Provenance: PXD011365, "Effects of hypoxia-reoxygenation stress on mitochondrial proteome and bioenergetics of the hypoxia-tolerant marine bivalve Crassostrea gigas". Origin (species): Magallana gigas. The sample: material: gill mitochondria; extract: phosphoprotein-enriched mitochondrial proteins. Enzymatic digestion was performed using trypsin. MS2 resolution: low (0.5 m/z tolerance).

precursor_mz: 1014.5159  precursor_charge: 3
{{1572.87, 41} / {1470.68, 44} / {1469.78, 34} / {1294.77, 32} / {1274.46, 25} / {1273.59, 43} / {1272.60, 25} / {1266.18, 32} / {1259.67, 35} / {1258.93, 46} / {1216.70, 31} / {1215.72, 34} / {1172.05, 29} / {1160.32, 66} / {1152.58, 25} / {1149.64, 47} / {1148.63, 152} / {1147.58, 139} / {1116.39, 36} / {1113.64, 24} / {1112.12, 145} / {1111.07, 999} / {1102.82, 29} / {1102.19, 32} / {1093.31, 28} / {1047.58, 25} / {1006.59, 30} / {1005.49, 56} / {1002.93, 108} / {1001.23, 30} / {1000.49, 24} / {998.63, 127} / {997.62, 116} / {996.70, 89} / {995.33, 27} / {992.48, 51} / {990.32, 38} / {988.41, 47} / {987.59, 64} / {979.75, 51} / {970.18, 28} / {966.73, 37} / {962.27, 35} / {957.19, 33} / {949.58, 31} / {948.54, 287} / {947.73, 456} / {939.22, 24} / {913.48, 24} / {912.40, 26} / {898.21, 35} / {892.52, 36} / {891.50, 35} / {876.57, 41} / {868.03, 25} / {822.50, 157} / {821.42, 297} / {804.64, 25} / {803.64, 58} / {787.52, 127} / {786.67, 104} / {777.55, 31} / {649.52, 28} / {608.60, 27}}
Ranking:
1) TPQQAPVVPQTPPQPTTGPIN[Deamidated]PSAEQMTK | toss-up
2) TPQQAPVVPQTPPQPTTGPINPSAEQ[Deamidated]MTK | long shot
Labelled peaks, taking the likeliest candidate: 1111.07 = y21++, 947.73 = y18++, 821.42 = b8, 822.50 = b8 isotope, 1147.58 = b11, 998.63 = y19++, 786.67 = y15++, 1470.68 = y28++, 1273.59 = y12, 1572.87 = y15, 891.50 = y8, 1469.78 = b14, 1274.46 = y12 isotope